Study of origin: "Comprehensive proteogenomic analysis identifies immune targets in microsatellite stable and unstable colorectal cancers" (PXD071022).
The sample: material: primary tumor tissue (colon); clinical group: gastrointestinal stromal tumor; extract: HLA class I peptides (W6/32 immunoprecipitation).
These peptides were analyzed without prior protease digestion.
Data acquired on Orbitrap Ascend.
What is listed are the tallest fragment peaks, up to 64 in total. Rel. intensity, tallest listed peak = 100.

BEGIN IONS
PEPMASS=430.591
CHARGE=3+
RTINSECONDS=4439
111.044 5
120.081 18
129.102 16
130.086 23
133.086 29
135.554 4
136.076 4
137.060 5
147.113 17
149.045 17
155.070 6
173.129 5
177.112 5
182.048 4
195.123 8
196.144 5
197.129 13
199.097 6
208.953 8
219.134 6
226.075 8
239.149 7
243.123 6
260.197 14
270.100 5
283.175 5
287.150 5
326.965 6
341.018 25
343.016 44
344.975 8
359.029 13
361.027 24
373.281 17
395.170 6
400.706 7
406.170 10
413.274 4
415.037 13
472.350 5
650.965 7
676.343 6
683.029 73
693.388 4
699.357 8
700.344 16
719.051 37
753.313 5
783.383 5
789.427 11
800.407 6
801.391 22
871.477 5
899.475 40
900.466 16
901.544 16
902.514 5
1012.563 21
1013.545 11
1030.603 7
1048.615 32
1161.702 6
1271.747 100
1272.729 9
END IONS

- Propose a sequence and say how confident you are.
  QLFRGDTVLLK
Assignment confidence: almost certain

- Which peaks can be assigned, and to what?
  imm(F) 120.081 | y(1)-H2O+ 129.102 | y(1)-NH3+ 130.086 | y(1)+ 147.113 | y(2)+ 260.197 | y(3)+ 373.281 | b(7)-H2O++ 400.706 | y(4)+ 472.350 | b(6)-H2O+ 699.357 | b(6)-NH3+ 700.344 | b(7)-H2O+ 800.407 | b(7)-NH3+ 801.391 | b(8)-H2O+ 899.475 | b(8)-NH3+ 900.466 | y(8)+ 901.544 | b(9)-H2O+ 1012.563 | b(9)-NH3+ 1013.545 | y(9)-H2O+ 1030.603 | y(9)+ 1048.615 | y(10)+ 1161.702

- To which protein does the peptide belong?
  Transitional endoplasmic reticulum ATPase (VCP, P55072), residues 50 to 60.

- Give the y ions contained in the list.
  y1, y2, y3, y4, y8, y9 and y10.

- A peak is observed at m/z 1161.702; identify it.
  m/z 1161.702 corresponds to y(10)+, i.e. the last 10 residues (LFRGDTVLLK), charge 1+.